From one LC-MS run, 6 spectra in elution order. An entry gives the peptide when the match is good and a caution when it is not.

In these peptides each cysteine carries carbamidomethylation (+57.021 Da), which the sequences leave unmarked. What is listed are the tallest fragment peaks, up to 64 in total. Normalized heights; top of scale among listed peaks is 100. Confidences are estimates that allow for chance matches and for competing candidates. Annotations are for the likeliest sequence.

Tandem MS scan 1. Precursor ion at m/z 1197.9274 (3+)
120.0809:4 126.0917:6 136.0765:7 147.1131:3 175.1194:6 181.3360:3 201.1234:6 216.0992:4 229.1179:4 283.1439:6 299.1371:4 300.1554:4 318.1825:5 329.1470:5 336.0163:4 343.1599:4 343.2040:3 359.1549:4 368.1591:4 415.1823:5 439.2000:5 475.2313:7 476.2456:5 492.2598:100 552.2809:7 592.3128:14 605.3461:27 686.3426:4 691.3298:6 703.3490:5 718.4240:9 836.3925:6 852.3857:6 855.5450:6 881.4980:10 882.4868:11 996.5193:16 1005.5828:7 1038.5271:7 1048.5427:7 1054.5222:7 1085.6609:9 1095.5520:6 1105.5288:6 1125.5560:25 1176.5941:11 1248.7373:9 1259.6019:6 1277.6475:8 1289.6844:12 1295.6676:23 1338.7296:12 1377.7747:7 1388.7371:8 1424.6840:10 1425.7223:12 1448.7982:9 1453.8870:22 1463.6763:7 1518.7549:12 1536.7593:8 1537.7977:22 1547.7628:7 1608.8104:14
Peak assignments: 175.1194 [y1] | 492.2598 [y4] | 605.3461 [y5] | 718.4240 [y6] | 881.4980 [y7] | 996.5193 [y8] | 1125.5560 [y9] | 1295.6676 [y10] | 1424.6840 [y11] | 1537.7977 [y12] | 1608.8104 [y13] | 318.1825 [b3] | 552.2809 [b5] | 475.2313 [y4-17] | 1277.6475 [y10-18] | 1547.7628 [y28-17(2+)] | 216.0992 [int. SQ] | 300.1554 [int. EK(+42.01)] | 329.1470 [int. QEA] | 368.1591 [int. GFY] | 415.1823 [int. K(+42.01)ED] | 439.2000 [int. GFYA] | 120.0809 [immonium F] | 126.0917 [immonium K(ac)-17] | 136.0765 [immonium Y]
Top candidate: LGFYAPTAGQEASQLASQYALEK(+42.01)EDYILPGYR
Est. probability: 40%
Neutral mass: 3590.760 Da

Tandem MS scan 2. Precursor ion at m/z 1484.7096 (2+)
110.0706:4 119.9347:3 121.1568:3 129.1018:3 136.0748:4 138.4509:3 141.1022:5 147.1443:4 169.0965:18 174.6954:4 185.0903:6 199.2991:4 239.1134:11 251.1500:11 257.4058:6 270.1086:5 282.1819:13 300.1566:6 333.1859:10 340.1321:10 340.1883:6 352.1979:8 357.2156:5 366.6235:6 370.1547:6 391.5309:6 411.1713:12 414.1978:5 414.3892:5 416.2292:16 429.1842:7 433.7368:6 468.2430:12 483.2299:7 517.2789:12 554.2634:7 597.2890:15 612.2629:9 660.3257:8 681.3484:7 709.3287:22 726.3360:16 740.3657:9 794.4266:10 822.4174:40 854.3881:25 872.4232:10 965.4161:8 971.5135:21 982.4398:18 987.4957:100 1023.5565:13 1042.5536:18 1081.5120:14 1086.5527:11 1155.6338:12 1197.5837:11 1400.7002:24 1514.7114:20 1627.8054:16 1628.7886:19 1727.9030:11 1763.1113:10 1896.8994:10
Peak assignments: 416.2292 [y3] | 517.2789 [y4] | 987.4957 [y8] | 1086.5527 [y9] | 1400.7002 [y12] | 1514.7114 [y13] | 1627.8054 [y14] | 429.1842 [b4] | 872.4232 [y7-18] | 1197.5837 [y10-17] | 340.1321 [b3-18] | 411.1713 [b4-18] | 282.1819 [int. PAL] | 300.1566 [int. LGE] | 340.1883 [int. PEL] | 352.1979 [int. THL] | 370.1547 [int. MTH] | 414.1978 [int. INGE] | 468.2430 [int. PALGE] | 597.2890 [int. PALGEE] | 709.3287 [int. PELMTH] | 110.0706 [immonium H]
Top candidate: EMPALGEEEQQVINGEQVPELMTHLF
Est. probability: 90%
Mods: none
Elemental formula: C129H202N32O44S2
Theoretical neutral mass: 2967.3994 Da
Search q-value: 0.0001
Protein match: Glutamate--tRNA ligase (gltX, P67021)
Taxon: Staphylococcus aureus
Neutral mass: 2967.405 Da
Specificity: one end was not made by the enzyme

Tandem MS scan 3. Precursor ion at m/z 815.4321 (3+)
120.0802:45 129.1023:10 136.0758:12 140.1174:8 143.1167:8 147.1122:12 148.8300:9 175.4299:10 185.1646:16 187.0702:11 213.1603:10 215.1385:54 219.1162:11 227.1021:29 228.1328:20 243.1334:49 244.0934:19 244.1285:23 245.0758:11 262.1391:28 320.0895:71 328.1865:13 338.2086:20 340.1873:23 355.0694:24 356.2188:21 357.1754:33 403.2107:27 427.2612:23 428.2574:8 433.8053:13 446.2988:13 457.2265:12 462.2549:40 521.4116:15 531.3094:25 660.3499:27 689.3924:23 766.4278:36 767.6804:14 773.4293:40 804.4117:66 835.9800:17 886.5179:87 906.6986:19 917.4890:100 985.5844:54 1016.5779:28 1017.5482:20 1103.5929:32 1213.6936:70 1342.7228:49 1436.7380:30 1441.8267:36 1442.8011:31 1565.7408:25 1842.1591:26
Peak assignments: 147.1122 [y1] | 262.1391 [y2] | 462.2549 [y4] | 689.3924 [y6] | 804.4117 [y7] | 917.4890 [y8] | 1016.5779 [y9] | 1103.5929 [y10] | 1436.7380 [y13] | 1565.7408 [y14] | 243.1334 [b2] | 356.2188 [b3] | 427.2612 [b4] | 766.4278 [b7] | 129.1023 [y1-18] | 244.1285 [y2-18] | 338.2086 [b3-18] | 215.1385 [a2] | 185.1646 [int. VL-28] | 187.0702 [int. EG] | 213.1603 [int. VL] | 227.1021 [int. PE] | 228.1328 [int. QV] | 244.0934 [int. DQ] | 328.1865 [int. VLD] | 340.1873 [int. PEI] | 357.1754 [int. LDQ] | 120.0802 [immonium F]
Top candidate: EIIAPEIIEGEFSVLDQVSIDK
Est. probability: 99%
Mods: none
Elemental formula: C110H178N24O38
Theoretical neutral mass: 2443.2734 Da
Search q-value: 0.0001
Neutral mass: 2443.274 Da
Specificity: one end was not made by the enzyme

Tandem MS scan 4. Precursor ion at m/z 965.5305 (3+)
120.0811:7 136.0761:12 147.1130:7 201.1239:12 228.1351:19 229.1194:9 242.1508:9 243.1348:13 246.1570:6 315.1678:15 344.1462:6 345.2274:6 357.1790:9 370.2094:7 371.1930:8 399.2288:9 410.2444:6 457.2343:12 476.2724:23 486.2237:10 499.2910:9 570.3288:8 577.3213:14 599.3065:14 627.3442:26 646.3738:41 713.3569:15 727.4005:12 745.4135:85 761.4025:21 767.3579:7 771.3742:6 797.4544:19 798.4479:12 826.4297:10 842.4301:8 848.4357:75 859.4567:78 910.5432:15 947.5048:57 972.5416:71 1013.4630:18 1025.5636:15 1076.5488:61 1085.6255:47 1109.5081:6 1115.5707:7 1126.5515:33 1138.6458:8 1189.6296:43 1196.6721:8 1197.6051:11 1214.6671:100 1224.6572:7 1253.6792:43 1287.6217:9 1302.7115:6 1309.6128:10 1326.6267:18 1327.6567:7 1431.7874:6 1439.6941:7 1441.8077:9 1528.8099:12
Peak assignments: 147.1130 [y1] | 476.2724 [y4] | 577.3213 [y5] | 745.4135 [y7] | 859.4567 [y8] | 972.5416 [y9] | 1085.6255 [y10] | 1214.6671 [y11] | 1441.8077 [y13] | 1528.8099 [y14] | 228.1351 [b2] | 315.1678 [b3] | 499.2910 [b5] | 627.3442 [b6] | 797.4544 [b7] | 399.2288 [b7(2+)] | 910.5432 [b8] | 1025.5636 [b9] | 1138.6458 [b10] | 1253.6792 [b11] | 727.4005 [b13(2+)] | 842.4301 [y8-17] | 1196.6721 [y11-18] | 410.2444 [b4-18] | 201.1239 [int. SL] | 229.1194 [int. LD] | 243.1348 [int. IE] | 344.1462 [int. DLD] | 357.1790 [int. NIE] | 370.2094 [int. AQK(+42.01)] | 457.2343 [int. LDLD] | 486.2237 [int. PATSE] | 599.3065 [int. PATSEL]
Top candidate: VQSLAQK(+42.01)LDLDISNIELINPATSELK
Est. probability: 90%
Mods: acetylation on K7
Elemental formula: C127H216N32O44
Theoretical neutral mass: 2893.5648 Da
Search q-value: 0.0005
Protein match: Phosphate acetyltransferase (pta, P65862)
Taxon: Staphylococcus aureus
Neutral mass: 2893.570 Da

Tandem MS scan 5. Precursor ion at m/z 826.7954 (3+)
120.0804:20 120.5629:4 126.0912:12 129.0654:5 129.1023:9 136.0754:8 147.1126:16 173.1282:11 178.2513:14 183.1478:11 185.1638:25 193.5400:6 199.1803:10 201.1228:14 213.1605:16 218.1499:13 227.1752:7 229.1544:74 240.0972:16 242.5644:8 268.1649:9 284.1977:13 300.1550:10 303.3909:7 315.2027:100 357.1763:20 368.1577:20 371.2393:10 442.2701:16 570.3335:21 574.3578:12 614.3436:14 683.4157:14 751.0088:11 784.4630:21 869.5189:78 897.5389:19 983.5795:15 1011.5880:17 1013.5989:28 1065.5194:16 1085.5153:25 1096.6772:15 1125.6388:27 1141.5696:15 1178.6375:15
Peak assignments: 147.1126 [y1] | 218.1499 [y2] | 315.2027 [y3] | 614.3436 [y6] | 784.4630 [y7] | 897.5389 [y8] | 1125.6388 [y10] | 1141.5696 [b10] | 129.1023 [y1-18] | 201.1228 [y2-17] | 240.0972 [b2-18] | 368.1577 [b3-18] | 268.1649 [int. GIP] | 300.1550 [int. EGI] | 357.1763 [int. K(+42.01)EG] | 126.0912 [immonium K(ac)-17]
Top candidate: EQQPITTTLELVDIIK(+42.01)EGIPAK
Est. probability: 40%
Neutral mass: 2477.364 Da

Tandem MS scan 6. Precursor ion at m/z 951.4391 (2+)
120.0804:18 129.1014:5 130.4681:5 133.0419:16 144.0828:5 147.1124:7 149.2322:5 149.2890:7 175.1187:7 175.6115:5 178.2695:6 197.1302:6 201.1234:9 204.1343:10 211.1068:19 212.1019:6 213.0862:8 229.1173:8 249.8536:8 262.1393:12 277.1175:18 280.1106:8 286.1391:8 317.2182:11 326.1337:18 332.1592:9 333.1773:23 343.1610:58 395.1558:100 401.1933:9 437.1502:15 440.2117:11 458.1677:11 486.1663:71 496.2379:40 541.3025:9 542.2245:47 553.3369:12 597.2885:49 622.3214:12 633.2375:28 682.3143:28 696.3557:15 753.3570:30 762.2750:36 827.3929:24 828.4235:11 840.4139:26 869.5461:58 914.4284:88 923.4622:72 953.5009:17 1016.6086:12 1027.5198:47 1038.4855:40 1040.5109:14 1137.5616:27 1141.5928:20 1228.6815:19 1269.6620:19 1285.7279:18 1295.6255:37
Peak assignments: 147.1124 [y1] | 262.1393 [y2] | 333.1773 [y3] | 496.2379 [y4] | 597.2885 [y5] | 696.3557 [y6] | 827.3929 [y7] | 914.4284 [y8] | 1027.5198 [y9] | 211.1068 [b2] | 326.1337 [b3] | 486.1663 [b4] | 633.2375 [b5] | 762.2750 [b6] | 129.1014 [y1-18] | 458.1677 [a4] | 437.1502 [int. CFE] | 120.0804 [immonium F] | 133.0419 [immonium C(cam)]
Top candidate: IN(-17.03)DCFELLSMVTYADK
Est. probability: 70%
Neutral mass: 1900.864 Da

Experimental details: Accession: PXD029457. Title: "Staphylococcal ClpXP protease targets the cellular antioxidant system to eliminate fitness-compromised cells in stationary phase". Species of origin: Staphylococcus aureus. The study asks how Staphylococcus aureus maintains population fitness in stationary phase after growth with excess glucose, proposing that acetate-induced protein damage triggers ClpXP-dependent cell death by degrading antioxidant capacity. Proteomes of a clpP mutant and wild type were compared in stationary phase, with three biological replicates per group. The digestion used trypsin. Note that the instrument was Orbitrap Fusion Lumos.